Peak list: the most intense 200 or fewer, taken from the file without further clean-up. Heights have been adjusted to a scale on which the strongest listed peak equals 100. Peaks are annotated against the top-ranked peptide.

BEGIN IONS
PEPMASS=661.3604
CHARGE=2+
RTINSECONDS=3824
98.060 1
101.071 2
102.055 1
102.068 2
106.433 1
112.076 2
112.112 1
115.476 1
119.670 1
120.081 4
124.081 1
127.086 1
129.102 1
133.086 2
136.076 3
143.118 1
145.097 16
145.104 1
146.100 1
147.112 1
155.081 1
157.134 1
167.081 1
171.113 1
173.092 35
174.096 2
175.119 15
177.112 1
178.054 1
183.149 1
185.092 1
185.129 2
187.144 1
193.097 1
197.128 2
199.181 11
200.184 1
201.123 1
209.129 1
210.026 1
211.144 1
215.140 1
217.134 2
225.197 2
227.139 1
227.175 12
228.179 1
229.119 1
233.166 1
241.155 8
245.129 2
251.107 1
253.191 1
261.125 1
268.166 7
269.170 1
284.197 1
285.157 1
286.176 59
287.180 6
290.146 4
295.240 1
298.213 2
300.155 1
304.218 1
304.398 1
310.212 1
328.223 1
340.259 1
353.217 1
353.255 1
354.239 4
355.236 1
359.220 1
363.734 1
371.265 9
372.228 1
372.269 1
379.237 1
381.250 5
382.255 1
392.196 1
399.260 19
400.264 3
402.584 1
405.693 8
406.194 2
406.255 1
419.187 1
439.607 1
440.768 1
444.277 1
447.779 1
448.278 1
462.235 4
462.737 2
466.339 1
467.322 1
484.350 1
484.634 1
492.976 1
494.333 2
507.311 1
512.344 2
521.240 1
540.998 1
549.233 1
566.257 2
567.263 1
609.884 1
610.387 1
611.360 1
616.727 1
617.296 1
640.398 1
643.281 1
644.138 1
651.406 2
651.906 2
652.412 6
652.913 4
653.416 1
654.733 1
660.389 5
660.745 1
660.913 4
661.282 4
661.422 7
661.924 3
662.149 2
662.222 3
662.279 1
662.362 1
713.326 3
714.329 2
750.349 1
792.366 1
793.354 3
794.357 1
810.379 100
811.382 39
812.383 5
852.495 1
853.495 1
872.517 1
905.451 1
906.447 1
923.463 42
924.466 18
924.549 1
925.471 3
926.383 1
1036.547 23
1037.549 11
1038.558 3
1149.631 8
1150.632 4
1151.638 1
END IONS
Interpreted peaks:
* 102.055 = Imm-E
* 120.081 = Imm-F
* 145.097 = a2
* 146.100 = a2 isotope
* 155.081 = b2-H2O
* 157.134 = int. AL-CO
* 173.092 = b2
* 174.096 = b2 isotope
* 175.119 = y1
* 183.149 = int. LP-CO
* 185.129 = int. AL
* 199.181 = int. LI-CO
* 200.184 = int. LI-CO isotope
* 211.144 = int. LP
* 217.134 = int. PF-CO
* 227.175 = int. LI
* 228.179 = int. LI isotope
* 245.129 = int. PF
* 268.166 = b3-H2O
* 269.170 = b3-H2O isotope
* 286.176 = b3
* 287.180 = b3 isotope
* 290.146 = y2
* 298.213 = int. ALI
* 340.259 = int. LIL
* 371.265 = a4
* 372.269 = a4 isotope
* 381.250 = b4-H2O
* 382.255 = b4-H2O isotope
* 392.196 = int. PFF
* 399.260 = b4
* 400.264 = b4 isotope
* 405.693 = y6²⁺
* 406.194 = y6²⁺ isotope
* 419.187 = y3
* 462.235 = y7²⁺
* 462.737 = y7²⁺ isotope
* 484.350 = a5
* 494.333 = b5-H2O
* 512.344 = b5
* 521.240 = int. PFFE
* 549.233 = y4-NH3
* 566.257 = y4
* 567.263 = y4 isotope
* 713.326 = y5
* 714.329 = y5 isotope
* 792.366 = y6-H2O
* 793.354 = y6-NH3
* 794.357 = y6-NH3 isotope
* 810.379 = y6
* 811.382 = y6 isotope
* 812.383 = y6 2nd isotope
* 905.451 = y7-H2O
* 906.447 = y7-H2O isotope
* 923.463 = y7
* 924.466 = y7 isotope
* 925.471 = y7 2nd isotope
* 1036.547 = y8
* 1037.549 = y8 isotope
* 1038.558 = y8 2nd isotope
* 1149.631 = y9
* 1150.632 = y9 isotope
* 1151.638 = y9 2nd isotope
Assignment: TALILPFFEDR (high, 99%)
PTMs: none | Elemental formula: C63H96N14O17 | Matched intensity: 82% | Bond coverage: 9 of 10 | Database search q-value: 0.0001 | From protein: PatA subfamily (slr1594, P72972) | Species: Synechocystis sp. | Order not shown by the fragments: T1-A2

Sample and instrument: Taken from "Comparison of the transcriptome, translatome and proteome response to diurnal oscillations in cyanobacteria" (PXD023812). The analysed material came from Synechocystis sp. PCC 6803 substr. GT-I. Sample details: strain: PCC 6803 substrain GT-I; material: cells; medium: BG-11; setting: turbidostat photobioreactor, artificial day-night light regime, 7% CO2. enzyme=trypsin. Setup: Q Exactive HF, HCD.